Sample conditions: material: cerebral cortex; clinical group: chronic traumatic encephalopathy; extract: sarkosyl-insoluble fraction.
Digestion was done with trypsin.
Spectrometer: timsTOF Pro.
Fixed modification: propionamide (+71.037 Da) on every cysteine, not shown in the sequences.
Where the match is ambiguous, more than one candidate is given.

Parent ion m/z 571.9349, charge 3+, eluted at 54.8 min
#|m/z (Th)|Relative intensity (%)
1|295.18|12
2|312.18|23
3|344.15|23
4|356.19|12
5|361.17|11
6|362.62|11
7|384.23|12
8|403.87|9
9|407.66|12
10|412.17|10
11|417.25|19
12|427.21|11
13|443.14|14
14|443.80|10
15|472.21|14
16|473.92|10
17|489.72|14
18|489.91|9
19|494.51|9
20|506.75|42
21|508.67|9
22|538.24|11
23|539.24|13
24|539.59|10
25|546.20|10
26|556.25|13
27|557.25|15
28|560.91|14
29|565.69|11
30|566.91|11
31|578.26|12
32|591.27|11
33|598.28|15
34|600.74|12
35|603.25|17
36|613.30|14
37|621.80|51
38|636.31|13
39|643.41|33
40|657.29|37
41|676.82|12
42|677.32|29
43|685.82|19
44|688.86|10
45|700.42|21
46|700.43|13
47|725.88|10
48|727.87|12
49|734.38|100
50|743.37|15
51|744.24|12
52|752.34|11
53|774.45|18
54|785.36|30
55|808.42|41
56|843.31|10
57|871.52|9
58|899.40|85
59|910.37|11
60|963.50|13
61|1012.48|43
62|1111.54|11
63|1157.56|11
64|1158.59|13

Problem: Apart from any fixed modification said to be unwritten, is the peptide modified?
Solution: Nope.

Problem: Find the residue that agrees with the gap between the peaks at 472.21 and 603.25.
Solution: The residue mass of methionine (M) is 131.04, which matches the gap of 131.04.

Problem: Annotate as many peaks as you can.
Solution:
312.18: y2+
427.21: y3+
556.25: y4+
657.29: y5+
785.36: y6+
899.40: y7+
1012.48: y8+
506.75: y8++
1111.54: y9+
621.80: y10++
685.82: y11++
344.15: b3+
472.21: b4+
603.25: b5+
538.24: y4-H2O+
676.82: y11-H2O++
677.32: y11-NH3++
356.19: internal LNQ

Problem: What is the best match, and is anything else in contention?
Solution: DDLQMVLNQTEDHR
Confidence in the match: 99%

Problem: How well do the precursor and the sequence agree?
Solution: Using the theoretical m/z of 571.9335, one obtains an error of +2.4 ppm.

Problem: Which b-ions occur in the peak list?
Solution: b3, b4 and b5.